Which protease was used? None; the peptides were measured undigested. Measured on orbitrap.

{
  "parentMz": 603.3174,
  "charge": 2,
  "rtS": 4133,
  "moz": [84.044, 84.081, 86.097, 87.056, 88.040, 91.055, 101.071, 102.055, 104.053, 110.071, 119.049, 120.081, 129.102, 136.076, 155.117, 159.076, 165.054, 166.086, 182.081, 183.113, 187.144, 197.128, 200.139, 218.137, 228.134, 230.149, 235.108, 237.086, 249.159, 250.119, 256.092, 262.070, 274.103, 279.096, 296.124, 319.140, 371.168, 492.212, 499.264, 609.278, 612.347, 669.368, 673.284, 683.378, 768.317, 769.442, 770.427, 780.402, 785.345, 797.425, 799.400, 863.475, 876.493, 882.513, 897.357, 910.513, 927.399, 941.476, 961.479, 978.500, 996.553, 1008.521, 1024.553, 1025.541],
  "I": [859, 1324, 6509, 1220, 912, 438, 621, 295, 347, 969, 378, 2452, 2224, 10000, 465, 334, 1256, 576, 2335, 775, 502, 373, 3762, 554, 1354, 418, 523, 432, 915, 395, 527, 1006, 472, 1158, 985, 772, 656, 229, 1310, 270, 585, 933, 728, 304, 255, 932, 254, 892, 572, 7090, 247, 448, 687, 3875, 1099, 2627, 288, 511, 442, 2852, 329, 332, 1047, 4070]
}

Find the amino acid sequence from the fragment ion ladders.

In neutral form, the 2+ precursor at m/z 603.3174 has a mass of 1204.620 Da.

The y series is read from the C-terminus and starts from water plus a proton (19.018):
y1 182.081: +163.063 = Y
y2 296.124: +114.043 = N
y? 863.475: +567.351 = a gap, not read here
y? 978.500: +115.025 = D
End of the y ladder to MH+: 227.13 = maybe A + R, or L/I + N, or Q + V; order not shown

Series: b; read from: N-terminus; start: a proton (1.007):
b2 228.134: +227.127 = maybe A + R, or L/I + N, or Q + V; order not shown
b4 499.264: +271.130 = maybe D + R; order not shown
b5 612.347: +113.083 = L/I
b6 669.368: +57.021 = G
b7 797.425: +128.057 = Q
b8 910.513: +113.088 = L/I
b9 1024.553: +114.040 = N
What remains between the final b ion and the whole peptide (MH+, less water)? 163.06 = Y

From b 499.264, y 863.475 and the neutral mass: 156.10 = R

These steps get as far as <gap 227.127>DRLGQLNY, leaving the gaps open. L stands for leucine or isoleucine, which have the same mass.

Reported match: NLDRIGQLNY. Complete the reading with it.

227.127 Da is NL, whose residues add up to 227.127.
Calculated mass 1204.620 Da; observed 1204.620 Da.

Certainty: very strong, 99%
Identified fragments:
imm. Q-NH3 84.044
imm. L/I 86.097
a1 87.056
imm. D 88.040
imm. Q 101.071
imm. Y 136.076
y1 182.081
a2 200.139
b2 228.134
y2-NH3 279.096
y2 296.124
b4 499.264
b5 612.347
b6 669.368
b7-NH3 780.402
b7 797.425
y7 863.475
a8 882.513
b8 910.513
y8-NH3 961.479
y8 978.500
a9 996.553
b9 1024.553